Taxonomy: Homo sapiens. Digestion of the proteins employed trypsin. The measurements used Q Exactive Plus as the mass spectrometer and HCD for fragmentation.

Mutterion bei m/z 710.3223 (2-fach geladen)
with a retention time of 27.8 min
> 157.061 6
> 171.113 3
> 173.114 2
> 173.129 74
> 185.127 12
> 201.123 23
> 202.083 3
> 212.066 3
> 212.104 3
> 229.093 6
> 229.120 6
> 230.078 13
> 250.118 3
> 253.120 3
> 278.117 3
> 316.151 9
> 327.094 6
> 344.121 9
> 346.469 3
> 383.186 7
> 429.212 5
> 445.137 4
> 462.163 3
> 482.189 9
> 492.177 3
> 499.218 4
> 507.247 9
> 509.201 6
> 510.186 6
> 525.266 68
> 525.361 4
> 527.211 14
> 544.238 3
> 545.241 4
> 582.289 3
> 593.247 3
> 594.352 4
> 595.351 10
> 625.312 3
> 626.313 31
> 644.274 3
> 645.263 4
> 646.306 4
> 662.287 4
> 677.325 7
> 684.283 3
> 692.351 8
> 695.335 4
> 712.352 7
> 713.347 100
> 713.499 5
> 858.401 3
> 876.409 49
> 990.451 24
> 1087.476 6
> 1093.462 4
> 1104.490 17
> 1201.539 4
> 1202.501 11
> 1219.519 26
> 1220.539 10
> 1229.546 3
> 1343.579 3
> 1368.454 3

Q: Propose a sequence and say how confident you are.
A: SLDNNYSTPNER(+10.01) - 99%

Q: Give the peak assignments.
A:
- y6, 713.347
- a2, 173.129
- y4, 525.266
- y7, 876.409
- y5, 626.313
- y10, 1219.519
- y8, 990.451
- b2, 201.123
- y9, 1104.490
- b5-NH3, 527.211
- internal-DN, 230.078
- y1, 185.127
- y10-NH3, 1202.501
- b3, 316.151
- internal-DNN, 344.121
- y9-NH3, 1087.476
- internal-NN, 229.093
- internal-LD, 229.120
- y6-H2O, 695.335
- internal-DN-CO, 202.083
- b5, 544.238
- y7-H2O, 858.401
- internal-PN, 212.104

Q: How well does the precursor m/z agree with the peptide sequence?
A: Calculation gives m/z 710.3224, hence an error of -0.1 ppm.

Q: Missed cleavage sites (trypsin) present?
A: There are none.

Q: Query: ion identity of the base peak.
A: Identity of m/z 713.347: y6 - the last 6 residues (STPNER), charge 1+.